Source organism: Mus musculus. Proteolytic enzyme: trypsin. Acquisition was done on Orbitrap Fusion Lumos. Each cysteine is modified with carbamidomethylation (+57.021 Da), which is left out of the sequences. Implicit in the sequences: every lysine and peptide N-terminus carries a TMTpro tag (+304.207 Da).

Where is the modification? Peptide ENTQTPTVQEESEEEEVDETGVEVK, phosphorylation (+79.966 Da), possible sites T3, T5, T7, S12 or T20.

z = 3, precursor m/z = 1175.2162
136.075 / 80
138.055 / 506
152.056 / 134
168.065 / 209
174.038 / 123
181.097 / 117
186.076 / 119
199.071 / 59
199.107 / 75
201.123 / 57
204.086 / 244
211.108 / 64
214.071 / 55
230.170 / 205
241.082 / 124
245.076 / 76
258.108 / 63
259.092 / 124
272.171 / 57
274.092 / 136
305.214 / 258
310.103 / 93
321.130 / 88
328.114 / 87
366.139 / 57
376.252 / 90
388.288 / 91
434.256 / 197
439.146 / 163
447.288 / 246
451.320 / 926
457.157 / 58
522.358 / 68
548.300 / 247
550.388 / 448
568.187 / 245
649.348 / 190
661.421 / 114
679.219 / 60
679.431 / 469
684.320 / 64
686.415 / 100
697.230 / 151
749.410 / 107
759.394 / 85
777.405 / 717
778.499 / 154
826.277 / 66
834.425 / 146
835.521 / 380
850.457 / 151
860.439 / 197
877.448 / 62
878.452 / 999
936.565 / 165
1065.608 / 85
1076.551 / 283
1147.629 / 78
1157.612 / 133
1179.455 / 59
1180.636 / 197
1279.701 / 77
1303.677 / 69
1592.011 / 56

The site is S12: ENTQTPTVQEES[Phospho]EEEEVDETGVEVK. Take b7 at 1076.551 and b9 at 1303.677: this evidence fits S12 and not T7. Ion(s) b5 at 878.452, b7 at 1076.551 and b9 at 1303.677: match for S12, no match for T5. y6 at 936.565, y7 at 1065.608 and y8 at 1180.636 can be matched with the modification on S12, but not with it on T20.

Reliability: 0.98
Peak assignments: 451.32 is y1; 550.39 is y2; 679.43 is y3; 778.50 is y4; 835.52 is y5; 936.57 is y6; 1065.61 is y7; 1180.64 is y8; 1279.70 is y9; 434.26 is b1; 548.30 is b2; 649.35 is b3; 777.41 is b4; 878.45 is b5; 1076.55 is b7; 1303.68 is b9; 661.42 is y3-H2O; 759.39 is b4-H2O; 860.44 is b5-H2O; 1157.61 is b8-H2O; 749.41 is a4; 850.46 is a5; 181.10 is internal-TP-H2O; 199.11 is internal-TP; 201.12 is internal-TV; 241.08 is internal-EE-H2O; 245.08 is internal-DE; 258.11 is internal-QE; 259.09 is internal-EE; 684.32 is internal-PTVQEE; 305.21 is intact tag